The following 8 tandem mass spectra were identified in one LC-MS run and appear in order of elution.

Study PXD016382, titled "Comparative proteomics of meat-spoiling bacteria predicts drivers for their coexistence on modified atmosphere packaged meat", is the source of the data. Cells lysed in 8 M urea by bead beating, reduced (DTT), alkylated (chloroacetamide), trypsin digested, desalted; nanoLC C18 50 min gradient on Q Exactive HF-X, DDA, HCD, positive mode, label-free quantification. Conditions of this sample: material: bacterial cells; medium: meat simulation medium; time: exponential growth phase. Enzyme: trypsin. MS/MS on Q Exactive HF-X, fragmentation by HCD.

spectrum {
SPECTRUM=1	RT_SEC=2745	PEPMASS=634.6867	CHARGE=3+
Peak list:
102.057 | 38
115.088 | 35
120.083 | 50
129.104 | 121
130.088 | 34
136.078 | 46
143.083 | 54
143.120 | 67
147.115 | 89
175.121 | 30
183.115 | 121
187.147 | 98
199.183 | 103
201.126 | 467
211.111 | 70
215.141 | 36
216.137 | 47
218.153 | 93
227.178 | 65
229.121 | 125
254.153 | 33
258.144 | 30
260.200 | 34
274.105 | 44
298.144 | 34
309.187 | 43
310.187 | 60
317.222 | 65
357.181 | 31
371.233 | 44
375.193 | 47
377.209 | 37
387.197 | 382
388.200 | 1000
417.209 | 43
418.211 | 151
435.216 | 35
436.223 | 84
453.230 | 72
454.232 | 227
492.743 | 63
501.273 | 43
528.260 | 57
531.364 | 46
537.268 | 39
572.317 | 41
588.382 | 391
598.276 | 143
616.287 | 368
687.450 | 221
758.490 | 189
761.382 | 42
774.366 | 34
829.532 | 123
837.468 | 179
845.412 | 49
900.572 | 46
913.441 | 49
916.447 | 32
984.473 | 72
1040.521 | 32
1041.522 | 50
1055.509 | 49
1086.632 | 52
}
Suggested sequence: EVSGESKVDAAAAVGTLVAK, 90%
Modifications: none; Precursor error: +14.5 ppm; Share of listed intensity explained: 42%
Peaks accounted for:
- 147.115: y1
- 218.153: y2
- 317.222: y3
- 531.364: y5
- 588.382: y6
- 687.450: y7
- 758.490: y8
- 829.532: y9
- 900.572: y10
- 1086.632: y12
- 837.468: y18++
- 229.121: b2
- 537.268: b11++
- 129.104: y1-H2O
- 130.088: y1-NH3
- 371.233: y8-NH3++
- 211.111: b2-H2O
- 298.144: b3-H2O
- 913.441: b9-H2O
- 984.473: b10-H2O
- 492.743: b10-H2O++
- 1055.509: b11-H2O
- 528.260: b11-H2O++
- 102.057: a1
- 201.126: a2
- 274.105: SGE internal
- 357.181: VDAA internal

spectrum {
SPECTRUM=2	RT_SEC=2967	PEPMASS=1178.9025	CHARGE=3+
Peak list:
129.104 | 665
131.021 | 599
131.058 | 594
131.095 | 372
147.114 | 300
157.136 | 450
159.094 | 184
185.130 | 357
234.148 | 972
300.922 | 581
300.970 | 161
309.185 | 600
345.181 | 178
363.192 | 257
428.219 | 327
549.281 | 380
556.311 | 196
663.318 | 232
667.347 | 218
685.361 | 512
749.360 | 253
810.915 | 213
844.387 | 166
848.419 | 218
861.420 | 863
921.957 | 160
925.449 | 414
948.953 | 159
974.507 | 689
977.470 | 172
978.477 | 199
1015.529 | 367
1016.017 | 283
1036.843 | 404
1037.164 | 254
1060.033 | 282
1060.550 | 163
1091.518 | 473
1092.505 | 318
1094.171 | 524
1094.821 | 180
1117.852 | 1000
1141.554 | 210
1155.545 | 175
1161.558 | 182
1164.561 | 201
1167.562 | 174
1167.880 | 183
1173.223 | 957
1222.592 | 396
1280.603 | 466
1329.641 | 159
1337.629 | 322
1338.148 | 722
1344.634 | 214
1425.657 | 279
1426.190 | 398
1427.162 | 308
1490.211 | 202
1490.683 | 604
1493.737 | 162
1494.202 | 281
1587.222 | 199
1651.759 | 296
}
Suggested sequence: ALAGDKEYQDYYYLRPAQENGDLPTNWESK, 90%
Modifications: none; Precursor error: +13.6 ppm; Share of listed intensity explained: 42%
Peaks accounted for:
- 147.114: y1
- 234.148: y2
- 363.192: y3
- 663.318: y5
- 861.420: y7
- 974.507: y8
- 1222.592: y20++
- 1425.657: y23++
- 185.130: b2
- 428.219: b5
- 556.311: b6
- 685.361: b7
- 848.419: b8
- 1091.518: b10
- 925.449: b15++
- 1337.629: b23++
- 129.104: y1-H2O
- 345.181: y3-H2O
- 844.387: y7-NH3
- 667.347: b7-H2O
- 157.136: a2
- 1173.223: p-NH3+++
- 159.094: immonium W

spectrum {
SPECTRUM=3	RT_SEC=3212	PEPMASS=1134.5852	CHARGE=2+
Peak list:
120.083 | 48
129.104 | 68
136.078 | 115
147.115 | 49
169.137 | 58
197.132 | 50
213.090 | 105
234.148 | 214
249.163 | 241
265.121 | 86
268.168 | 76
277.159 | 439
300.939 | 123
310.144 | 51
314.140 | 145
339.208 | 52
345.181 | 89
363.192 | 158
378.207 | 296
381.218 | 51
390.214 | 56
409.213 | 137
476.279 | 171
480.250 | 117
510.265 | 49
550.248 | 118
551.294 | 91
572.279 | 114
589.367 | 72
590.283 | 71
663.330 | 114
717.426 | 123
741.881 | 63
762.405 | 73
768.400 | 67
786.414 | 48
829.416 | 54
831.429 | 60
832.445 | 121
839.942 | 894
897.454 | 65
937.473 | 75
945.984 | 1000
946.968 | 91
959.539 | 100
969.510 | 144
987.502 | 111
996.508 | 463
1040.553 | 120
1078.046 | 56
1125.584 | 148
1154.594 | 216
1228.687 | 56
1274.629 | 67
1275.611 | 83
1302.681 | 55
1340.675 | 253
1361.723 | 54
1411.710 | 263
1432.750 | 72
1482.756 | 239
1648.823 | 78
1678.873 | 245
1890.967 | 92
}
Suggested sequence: IYTPDPVAAWNAHDQLLESK, 99%
Modifications: none; Precursor error: +14.8 ppm; Share of listed intensity explained: 86%
Peaks accounted for:
- 147.115: y1
- 234.148: y2
- 363.192: y3
- 476.279: y4
- 589.367: y5
- 717.426: y6
- 832.445: y7
- 969.510: y8
- 1040.553: y9
- 1154.594: y10
- 1340.675: y11
- 1411.710: y12
- 1482.756: y13
- 741.881: y13++
- 1678.873: y15
- 839.942: y15++
- 897.454: y16++
- 1890.967: y17
- 945.984: y17++
- 996.508: y18++
- 1078.046: y19++
- 277.159: b2
- 378.207: b3
- 590.283: b5
- 786.414: b7
- 129.104: y1-H2O
- 345.181: y3-H2O
- 831.429: y15-NH3++
- 937.473: y17-NH3++
- 987.502: y18-H2O++
- 572.279: b5-H2O
- 768.400: b7-H2O
- 249.163: a2
- 1125.584: p-H2O++
- 169.137: PV-CO internal
- 197.132: PV internal
- 213.090: PD internal
- 265.121: YT internal
- 268.168: PVA internal
- 310.144: PDP internal
- 314.140: TPD internal
- 339.208: PVAA internal
- 409.213: PDPV internal
- 480.250: PDPVA internal
- 551.294: PDPVAA internal
- 136.078: immonium Y

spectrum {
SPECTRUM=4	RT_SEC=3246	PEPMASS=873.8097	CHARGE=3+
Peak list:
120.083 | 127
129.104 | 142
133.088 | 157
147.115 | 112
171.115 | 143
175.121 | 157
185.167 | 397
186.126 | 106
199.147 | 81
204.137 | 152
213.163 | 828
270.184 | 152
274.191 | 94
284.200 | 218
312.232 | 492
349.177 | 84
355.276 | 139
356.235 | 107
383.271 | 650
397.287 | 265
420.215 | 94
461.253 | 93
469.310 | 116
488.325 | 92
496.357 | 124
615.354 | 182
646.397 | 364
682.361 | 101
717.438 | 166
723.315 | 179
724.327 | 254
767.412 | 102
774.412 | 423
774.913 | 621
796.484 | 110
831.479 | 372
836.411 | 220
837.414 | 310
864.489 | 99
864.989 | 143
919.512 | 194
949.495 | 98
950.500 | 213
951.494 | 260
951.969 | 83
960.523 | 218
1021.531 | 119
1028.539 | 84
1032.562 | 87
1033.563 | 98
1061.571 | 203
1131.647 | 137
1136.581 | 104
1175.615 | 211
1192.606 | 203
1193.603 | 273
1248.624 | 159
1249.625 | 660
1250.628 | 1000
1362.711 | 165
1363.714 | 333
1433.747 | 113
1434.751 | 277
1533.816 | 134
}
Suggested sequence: GKAVITSLENLGNFNTENAGTTIVR, 99%
Modifications: none; Precursor error: +15.6 ppm; Share of listed intensity explained: 16%
Peaks accounted for:
- 175.121: y1
- 274.191: y2
- 488.325: y4
- 646.397: y6
- 717.438: y7
- 831.479: y8
- 960.523: y9
- 1061.571: y10
- 1175.615: y11
- 186.126: b2
- 356.235: b4
- 120.083: immonium F
Further peaks fit a co-eluting peptide: IVVALGGNAILSTDASDK/2 at m/z 872.49, with y1 147.115, b2 213.163, b3 312.232, y3 349.177, b4 383.271, y4 420.215, b5 496.357, y8 836.411, y9 949.495, y13 1248.624

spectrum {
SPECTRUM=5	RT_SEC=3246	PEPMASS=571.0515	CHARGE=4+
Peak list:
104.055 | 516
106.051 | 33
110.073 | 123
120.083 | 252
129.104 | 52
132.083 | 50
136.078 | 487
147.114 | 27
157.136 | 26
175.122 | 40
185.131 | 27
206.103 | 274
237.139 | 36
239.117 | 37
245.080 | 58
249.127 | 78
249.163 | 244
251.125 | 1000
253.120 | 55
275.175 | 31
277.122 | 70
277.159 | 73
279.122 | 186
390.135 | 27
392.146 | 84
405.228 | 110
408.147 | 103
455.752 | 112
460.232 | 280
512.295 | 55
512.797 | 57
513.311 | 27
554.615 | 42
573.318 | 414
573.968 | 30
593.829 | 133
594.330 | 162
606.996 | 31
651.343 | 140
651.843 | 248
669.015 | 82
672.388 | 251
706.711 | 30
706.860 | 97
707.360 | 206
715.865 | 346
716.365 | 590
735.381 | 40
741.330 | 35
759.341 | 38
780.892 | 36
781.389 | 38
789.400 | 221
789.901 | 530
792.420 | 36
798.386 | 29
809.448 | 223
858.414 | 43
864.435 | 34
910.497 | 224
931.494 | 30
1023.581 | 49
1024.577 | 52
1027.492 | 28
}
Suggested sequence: YLADVHLFDIYNGDKIEAGK, 90%
Modifications: none; Precursor error: +15.0 ppm; Share of listed intensity explained: 17%
Peaks accounted for:
- 147.114: y1
- 275.175: y3
- 931.494: y9
- 735.381: y13++
- 573.968: y15+++
- 606.996: y16+++
- 669.015: y18+++
- 706.711: y19+++
- 277.159: b2
- 129.104: y1-H2O
- 249.163: a2
- 110.073: immonium H
- 120.083: immonium F
- 136.078: immonium Y
Further peaks fit a co-eluting peptide: MFEDYLTHVIGNNR/3 at m/z 570.28, with y1 175.122, b2 279.122, y4 460.232, y5 573.318, y6 672.388, y7 809.448, y8 910.497, y9 1023.581

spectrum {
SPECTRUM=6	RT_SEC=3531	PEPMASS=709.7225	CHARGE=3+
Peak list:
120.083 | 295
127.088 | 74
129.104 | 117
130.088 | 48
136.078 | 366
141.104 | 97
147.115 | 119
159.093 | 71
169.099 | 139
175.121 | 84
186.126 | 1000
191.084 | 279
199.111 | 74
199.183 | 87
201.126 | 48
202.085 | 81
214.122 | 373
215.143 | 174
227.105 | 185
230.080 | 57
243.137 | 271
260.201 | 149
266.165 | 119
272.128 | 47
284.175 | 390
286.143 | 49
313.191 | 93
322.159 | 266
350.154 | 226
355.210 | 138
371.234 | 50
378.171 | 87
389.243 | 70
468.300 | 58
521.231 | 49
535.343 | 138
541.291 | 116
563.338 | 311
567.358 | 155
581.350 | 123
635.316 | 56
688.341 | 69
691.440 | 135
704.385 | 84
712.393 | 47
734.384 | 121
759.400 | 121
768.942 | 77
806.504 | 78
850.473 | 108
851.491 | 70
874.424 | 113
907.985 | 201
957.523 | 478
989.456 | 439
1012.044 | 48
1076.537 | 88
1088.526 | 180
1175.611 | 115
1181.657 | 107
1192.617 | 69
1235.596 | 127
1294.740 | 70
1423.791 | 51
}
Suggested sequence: NVVDYLELSDKYSLVELK, 99%
Modifications: none; Precursor error: +14.5 ppm; Share of listed intensity explained: 38%
Peaks accounted for:
- 147.115: y1
- 260.201: y2
- 389.243: y3
- 851.491: y7
- 1181.657: y10
- 1294.740: y11
- 1423.791: y12
- 712.393: y12++
- 768.942: y13++
- 850.473: y14++
- 907.985: y15++
- 957.523: y16++
- 214.122: b2
- 313.191: b3
- 129.104: y1-H2O
- 130.088: y1-NH3
- 371.234: y3-H2O
- 186.126: a2
- 378.171: VDY internal
- 521.231: DYLE internal
- 136.078: immonium Y
Further peaks fit a co-eluting peptide: IEVDNIVMEEVK/2 at m/z 709.38, with b2 243.137, y5 635.316, y6 734.384, y9 1076.537, y10 1175.611

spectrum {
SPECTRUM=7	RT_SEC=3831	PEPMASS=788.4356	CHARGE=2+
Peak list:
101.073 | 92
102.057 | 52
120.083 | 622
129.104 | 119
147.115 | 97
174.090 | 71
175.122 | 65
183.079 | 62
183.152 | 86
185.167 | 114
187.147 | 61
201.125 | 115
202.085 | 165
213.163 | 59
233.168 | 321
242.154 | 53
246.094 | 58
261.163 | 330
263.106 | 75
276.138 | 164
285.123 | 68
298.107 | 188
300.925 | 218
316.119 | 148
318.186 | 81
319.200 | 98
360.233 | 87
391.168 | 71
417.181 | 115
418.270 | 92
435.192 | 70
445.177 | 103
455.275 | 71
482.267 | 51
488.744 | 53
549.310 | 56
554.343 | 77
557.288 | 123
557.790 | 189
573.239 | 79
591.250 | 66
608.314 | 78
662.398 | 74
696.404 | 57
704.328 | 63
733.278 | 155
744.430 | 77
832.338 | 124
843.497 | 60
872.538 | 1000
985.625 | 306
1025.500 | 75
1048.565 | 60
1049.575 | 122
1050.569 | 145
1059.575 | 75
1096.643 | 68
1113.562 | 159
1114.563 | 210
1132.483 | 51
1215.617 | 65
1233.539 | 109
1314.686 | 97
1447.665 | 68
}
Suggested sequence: EADFQLPILMVTAK, 99%
Modifications: none; Precursor error: +11.9 ppm; Share of listed intensity explained: 49%
Peaks accounted for:
- 147.115: y1
- 319.200: y3
- 418.270: y4
- 549.310: y5
- 662.398: y6
- 872.538: y8
- 985.625: y9
- 316.119: b3
- 591.250: b5
- 704.328: b6
- 129.104: y1-H2O
- 201.125: y2-NH3
- 1096.643: y10-NH3
- 183.079: b2-H2O
- 298.107: b3-H2O
- 445.177: b4-H2O
- 573.239: b5-H2O
- 102.057: a1
- 242.154: QL internal
- 263.106: DF internal
- 276.138: FQ internal
- 391.168: DFQ internal
- 455.275: PILM internal
- 554.343: PILMV internal
- 101.073: immonium Q
- 120.083: immonium F

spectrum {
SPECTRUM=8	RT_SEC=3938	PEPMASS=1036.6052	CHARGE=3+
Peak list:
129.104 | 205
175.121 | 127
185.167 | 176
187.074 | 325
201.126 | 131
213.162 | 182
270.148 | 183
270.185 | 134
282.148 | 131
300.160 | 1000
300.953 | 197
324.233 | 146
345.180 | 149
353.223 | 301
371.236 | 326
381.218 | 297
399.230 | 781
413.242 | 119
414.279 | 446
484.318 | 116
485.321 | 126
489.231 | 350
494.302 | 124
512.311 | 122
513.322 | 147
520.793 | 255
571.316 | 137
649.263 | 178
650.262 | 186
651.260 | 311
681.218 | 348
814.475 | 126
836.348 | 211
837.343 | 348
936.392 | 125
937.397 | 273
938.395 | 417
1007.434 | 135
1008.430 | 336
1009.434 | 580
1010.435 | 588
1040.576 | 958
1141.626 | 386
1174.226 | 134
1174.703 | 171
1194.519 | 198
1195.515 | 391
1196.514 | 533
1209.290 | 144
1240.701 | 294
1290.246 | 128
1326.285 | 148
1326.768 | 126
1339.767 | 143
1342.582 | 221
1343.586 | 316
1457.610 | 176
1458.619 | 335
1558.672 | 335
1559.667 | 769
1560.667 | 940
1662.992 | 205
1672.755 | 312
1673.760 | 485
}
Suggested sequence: ISSVAATMGSLLSVKPIIVVTPEGTLEPVAK, 90%
Modifications: none; Precursor error: +12.0 ppm; Share of listed intensity explained: 27%
Peaks accounted for:
- 414.279: y4
- 814.475: y8
- 1040.576: y10
- 520.793: y10++
- 1141.626: y11
- 571.316: y11++
- 1240.701: y12
- 1339.767: y13
- 1662.992: y16
- 1174.226: y23++
- 1290.246: y25++
- 201.126: b2
- 129.104: y1-H2O
- 399.230: y8-NH3++
- 270.148: b3-H2O
- 324.233: PII internal
- 345.180: SSVA internal
- 371.236: GSLL internal